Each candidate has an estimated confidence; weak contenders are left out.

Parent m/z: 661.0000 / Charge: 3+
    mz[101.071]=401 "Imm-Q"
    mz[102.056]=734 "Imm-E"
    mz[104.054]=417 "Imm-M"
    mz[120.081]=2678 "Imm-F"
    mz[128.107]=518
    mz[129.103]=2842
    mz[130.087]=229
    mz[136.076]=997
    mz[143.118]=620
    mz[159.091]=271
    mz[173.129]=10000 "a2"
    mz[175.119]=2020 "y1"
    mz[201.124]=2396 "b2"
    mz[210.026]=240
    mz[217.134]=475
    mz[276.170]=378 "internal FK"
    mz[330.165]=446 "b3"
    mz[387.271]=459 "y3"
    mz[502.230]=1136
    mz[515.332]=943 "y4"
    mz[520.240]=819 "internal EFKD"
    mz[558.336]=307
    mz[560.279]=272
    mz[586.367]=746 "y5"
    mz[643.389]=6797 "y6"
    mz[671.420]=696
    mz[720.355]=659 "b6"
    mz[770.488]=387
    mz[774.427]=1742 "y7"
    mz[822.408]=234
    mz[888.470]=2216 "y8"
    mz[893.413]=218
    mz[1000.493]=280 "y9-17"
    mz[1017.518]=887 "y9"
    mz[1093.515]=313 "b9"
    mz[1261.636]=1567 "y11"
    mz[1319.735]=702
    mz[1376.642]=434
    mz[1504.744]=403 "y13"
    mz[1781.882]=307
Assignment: SIEFKDPFENMGAQLVR, 99%
Mods: none | Molecular formula: C88H137N23O27S | Explained intensity: 77% | Bond coverage: 12 of 16 | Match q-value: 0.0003 | Order not shown by the fragments: S1-I2, K5-D6, P7-F8, L15-V16

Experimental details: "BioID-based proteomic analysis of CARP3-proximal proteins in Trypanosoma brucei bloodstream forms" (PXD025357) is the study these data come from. Derived from Trypanosoma brucei. The sample: material: cells; time: bloodstream form. Enzyme used for proteolysis: trypsin. The spectra were recorded on Q Exactive. Fragment peaks have been charge-reduced to 1+ wherever their charge could be determined.